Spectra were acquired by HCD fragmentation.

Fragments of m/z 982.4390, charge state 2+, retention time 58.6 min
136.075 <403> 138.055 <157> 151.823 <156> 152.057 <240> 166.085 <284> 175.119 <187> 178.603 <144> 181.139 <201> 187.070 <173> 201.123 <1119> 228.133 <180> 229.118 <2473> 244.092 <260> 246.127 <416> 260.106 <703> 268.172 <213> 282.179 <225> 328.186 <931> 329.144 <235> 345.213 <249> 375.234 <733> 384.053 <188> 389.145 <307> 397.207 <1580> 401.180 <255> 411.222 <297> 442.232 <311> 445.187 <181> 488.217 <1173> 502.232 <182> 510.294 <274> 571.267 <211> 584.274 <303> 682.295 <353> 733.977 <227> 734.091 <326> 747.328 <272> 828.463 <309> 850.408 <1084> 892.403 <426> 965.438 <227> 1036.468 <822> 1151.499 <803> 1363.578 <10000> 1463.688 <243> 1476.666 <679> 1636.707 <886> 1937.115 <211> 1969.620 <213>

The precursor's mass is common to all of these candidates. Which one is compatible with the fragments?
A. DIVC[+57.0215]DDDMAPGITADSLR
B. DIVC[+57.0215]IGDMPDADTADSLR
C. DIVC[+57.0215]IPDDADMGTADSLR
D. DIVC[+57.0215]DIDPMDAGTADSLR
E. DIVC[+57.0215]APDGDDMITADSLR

Option C.

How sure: 99%
Peak annotations: y1 = 175.119, int DA = 187.070, a2 = 201.123, b2 = 229.118, int VC[+57.0215] = 260.106, b3 = 328.186, y3 = 375.234, b4 = 488.217, y13 2+ = 682.295, y8 = 850.408, y9 = 965.438, y10 = 1036.468, y11 = 1151.499, y13 = 1363.578, y14 = 1476.666, y15 = 1636.707